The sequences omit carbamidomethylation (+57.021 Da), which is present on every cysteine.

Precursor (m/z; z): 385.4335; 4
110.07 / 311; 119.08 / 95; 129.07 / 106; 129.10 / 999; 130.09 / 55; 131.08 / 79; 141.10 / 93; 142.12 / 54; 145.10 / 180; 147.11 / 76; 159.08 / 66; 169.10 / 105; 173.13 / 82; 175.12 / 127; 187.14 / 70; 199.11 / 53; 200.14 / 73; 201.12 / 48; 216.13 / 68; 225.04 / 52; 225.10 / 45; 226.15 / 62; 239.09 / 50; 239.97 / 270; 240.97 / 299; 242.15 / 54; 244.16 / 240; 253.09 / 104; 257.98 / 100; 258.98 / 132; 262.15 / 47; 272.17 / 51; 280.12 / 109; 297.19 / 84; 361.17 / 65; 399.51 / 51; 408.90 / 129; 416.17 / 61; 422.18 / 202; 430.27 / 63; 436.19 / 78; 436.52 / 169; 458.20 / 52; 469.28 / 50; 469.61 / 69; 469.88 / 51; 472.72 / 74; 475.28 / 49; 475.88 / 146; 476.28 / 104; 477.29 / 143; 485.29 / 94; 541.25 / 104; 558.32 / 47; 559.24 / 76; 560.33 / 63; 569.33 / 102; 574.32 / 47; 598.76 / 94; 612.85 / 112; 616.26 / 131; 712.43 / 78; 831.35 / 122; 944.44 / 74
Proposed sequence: LTQDHLSQGHCSR
Match probability: 99%
Competing matches: -
Elemental formula: C61H99N23O22S | Precursor error: -0.4 ppm | Protein: AF4/FMR2 family member 1 (Aff1, O88573) | Organism: Mus musculus | Observed mass: 1537.705 Da
Annotated peaks: {"110.07": "Imm-H", "422.18": "y3", "475.88": "y12^3+", "616.26": "y5", "175.12": "y1", "831.35": "y7", "280.12": "y4^2+", "541.25": "y9^2+", "598.76": "y10^2+", "559.24": "y4", "472.72": "y8^2+", "944.44": "y8", "187.14": "a2", "361.17": "y9^3+", "416.17": "y7^2+", "399.51": "y10^3+", "262.15": "y2"}

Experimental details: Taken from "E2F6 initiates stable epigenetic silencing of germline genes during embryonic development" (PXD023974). Sample source (organism): Mus musculus. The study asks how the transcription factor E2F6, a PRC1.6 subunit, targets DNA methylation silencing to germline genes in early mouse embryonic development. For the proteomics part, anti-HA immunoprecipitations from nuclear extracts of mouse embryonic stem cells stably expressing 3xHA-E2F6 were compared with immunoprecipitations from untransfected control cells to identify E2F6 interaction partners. Measured on Q Exactive Plus.